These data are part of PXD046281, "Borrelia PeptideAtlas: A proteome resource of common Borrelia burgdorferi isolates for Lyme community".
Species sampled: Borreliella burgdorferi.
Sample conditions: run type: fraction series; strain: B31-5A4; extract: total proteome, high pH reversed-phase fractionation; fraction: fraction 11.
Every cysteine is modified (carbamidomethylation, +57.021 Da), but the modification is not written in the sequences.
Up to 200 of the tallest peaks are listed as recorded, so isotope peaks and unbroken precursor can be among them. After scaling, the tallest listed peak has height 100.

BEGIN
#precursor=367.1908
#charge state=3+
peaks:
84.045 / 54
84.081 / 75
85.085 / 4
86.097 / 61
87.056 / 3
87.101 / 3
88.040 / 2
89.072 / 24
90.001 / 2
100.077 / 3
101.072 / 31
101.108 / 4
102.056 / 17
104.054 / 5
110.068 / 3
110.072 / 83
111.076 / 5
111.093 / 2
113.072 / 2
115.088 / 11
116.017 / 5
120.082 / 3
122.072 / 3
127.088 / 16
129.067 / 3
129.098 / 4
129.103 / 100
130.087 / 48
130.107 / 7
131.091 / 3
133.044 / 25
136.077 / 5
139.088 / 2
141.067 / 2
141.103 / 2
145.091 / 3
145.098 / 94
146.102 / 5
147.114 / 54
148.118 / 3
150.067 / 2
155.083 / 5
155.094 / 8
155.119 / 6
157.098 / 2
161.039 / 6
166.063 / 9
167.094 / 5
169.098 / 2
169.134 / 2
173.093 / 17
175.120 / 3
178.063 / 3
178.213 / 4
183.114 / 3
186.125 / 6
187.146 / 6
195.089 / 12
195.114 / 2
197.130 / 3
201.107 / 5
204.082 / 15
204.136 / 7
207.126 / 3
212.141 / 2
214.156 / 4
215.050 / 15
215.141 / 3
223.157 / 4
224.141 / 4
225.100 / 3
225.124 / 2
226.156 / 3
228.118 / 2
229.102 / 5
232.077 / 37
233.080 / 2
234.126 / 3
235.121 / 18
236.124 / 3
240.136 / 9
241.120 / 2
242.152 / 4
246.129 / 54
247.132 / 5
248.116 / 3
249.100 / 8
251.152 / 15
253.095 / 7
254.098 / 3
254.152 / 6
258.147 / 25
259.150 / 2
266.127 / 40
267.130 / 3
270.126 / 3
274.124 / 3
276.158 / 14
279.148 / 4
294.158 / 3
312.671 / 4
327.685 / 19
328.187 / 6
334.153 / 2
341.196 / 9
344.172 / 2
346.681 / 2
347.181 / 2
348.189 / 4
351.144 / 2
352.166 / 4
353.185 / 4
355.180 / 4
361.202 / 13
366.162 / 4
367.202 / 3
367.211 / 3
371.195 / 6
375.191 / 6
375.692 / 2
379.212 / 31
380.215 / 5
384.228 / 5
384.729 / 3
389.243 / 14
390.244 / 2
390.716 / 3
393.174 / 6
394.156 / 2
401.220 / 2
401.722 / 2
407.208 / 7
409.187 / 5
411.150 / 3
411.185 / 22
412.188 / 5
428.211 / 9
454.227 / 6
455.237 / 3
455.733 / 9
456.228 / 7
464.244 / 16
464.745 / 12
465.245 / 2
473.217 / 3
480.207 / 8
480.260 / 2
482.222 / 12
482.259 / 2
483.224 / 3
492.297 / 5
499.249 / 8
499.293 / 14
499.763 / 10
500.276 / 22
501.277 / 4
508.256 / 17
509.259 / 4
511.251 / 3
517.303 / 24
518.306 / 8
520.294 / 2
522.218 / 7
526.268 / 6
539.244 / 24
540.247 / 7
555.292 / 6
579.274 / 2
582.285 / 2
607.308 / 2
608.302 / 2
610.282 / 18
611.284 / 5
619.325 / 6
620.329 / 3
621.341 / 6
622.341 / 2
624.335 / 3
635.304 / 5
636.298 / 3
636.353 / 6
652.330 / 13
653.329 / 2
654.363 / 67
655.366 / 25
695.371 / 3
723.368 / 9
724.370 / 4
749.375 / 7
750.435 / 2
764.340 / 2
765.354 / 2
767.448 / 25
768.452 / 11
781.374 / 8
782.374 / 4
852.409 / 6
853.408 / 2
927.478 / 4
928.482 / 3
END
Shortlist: {"TACIHQLEK": "99%"}
Modifications: only the fixed ones
Chemical formula: C46H78N14O15S
Order taken from the database: none
Fragment matches:
84.045  imm. E-H2O
84.081  imm. K-NH3
85.085  imm. K-NH3 isotope
86.097  imm. L/I
87.101  imm. L/I isotope
101.072  imm. Q
101.108  imm. K
102.056  imm. E
110.072  imm. H
111.076  imm. H isotope
129.103  y1-H2O
130.087  y1-NH3
130.107  y1-H2O isotope
131.091  y1-NH3 isotope
133.044  imm. C(cam)
145.098  a2
146.102  a2 isotope
147.114  y1
148.118  y1 isotope
155.083  b2-H2O
173.093  b2
258.147  y2-H2O
259.150  y2-H2O isotope
276.158  y2
327.685  y5 2+
328.187  y5 2+ isotope
353.185  internal-QLE-H2O
371.195  internal-QLE
379.212  internal-IHQ
380.215  internal-IHQ isotope
384.228  y6 2+
384.729  y6 2+ isotope
389.243  y3
390.244  y3 isotope
411.185  internal-CIH
412.188  internal-CIH isotope
455.237  y7-H2O 2+
455.733  y7-NH3 2+
456.228  y7-NH3 2+ isotope
464.244  y7 2+
464.745  y7 2+ isotope
465.245  y7 2+ 2nd isotope
482.222  internal-ACIH
483.224  internal-ACIH isotope
492.297  internal-IHQL
499.293  y4-H2O
499.763  y8 2+
500.276  y4-NH3
501.277  y4-NH3 isotope
508.256  internal-HQLE
509.259  internal-HQLE isotope
517.303  y4
518.306  y4 isotope
539.244  internal-CIHQ
540.247  internal-CIHQ isotope
636.353  y5-H2O
654.363  y5
655.366  y5 isotope
767.448  y6
768.452  y6 isotope
927.478  y7
928.482  y7 isotope